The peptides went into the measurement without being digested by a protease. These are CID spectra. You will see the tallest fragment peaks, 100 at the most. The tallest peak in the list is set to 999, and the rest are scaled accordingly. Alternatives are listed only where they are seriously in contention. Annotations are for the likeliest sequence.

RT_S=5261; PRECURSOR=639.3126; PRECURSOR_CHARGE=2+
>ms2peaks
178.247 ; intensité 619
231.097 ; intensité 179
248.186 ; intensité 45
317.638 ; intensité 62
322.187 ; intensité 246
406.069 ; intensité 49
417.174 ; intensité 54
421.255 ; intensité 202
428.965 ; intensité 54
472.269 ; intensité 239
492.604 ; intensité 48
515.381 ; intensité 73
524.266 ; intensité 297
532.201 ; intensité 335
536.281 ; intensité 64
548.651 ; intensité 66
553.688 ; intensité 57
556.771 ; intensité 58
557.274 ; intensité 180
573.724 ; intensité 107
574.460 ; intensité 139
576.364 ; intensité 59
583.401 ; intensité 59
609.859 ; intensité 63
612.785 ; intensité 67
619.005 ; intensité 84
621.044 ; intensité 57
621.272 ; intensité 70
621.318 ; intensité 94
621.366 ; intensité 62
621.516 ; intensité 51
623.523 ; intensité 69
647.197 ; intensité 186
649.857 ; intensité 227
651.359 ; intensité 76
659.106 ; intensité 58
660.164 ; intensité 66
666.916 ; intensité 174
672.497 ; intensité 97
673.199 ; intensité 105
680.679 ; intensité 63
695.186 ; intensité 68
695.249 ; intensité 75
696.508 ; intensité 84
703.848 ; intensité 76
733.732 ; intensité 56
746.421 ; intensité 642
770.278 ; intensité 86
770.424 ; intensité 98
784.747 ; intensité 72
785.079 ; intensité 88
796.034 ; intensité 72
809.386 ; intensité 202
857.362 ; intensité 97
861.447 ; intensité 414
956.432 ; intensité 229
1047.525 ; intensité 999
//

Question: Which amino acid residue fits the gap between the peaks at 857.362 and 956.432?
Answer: The gap equals 99.070 and corresponds to valine (V), which has a residue mass of 99.068.

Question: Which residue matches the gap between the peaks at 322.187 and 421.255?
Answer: The separation is 99.068, consistent with valine (V) at residue mass 99.068.

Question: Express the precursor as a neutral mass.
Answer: The value is 1276.611 Da, the product of (m/z − 1.00728) and 2.

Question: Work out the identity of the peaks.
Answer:
mz,ion
322.187,y2
421.255,y3
536.281,y4
746.421,y6
861.447,y7
1047.525,y8
524.266,y8(2+)
231.097,b2
417.174,b3
532.201,b4
857.362,b7
956.432,b8
556.771,b9(2+)

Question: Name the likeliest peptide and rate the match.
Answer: TEWDPLDVRF, very strong, 99%